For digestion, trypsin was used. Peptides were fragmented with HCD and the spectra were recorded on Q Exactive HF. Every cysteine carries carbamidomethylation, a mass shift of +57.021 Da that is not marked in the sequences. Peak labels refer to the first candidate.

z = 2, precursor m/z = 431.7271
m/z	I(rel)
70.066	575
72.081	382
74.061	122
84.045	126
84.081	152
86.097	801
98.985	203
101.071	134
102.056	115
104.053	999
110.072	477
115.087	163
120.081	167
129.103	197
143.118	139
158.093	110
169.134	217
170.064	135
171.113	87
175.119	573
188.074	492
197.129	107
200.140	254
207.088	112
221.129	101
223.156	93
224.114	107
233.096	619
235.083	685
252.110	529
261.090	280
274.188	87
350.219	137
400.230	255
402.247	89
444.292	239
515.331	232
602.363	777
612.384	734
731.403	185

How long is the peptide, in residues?
8 residues long.

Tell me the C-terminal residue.
Residue: arginine (R).

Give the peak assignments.
72.08: immonium V, 84.05: immonium E-H2O, 86.10: immonium L/I, 102.06: immonium E, 104.05: immonium M, 143.12: int GL-CO, 158.09: y1-NH3, 171.11: int GL, 175.12: y1, 233.10: a2, 261.09: b2, 274.19: y2, 444.29: y4, 515.33: y5, 602.36: y6, 731.40: y7

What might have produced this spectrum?
MESAGLVR, 0.99

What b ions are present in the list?
b2.

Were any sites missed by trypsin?
It has none.

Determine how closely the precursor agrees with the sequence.
Calculated m/z: 431.7262; error: +2.1 ppm.

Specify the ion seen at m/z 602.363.
m/z 602.363 = y6; the last 6 residues (SAGLVR), charge 1+.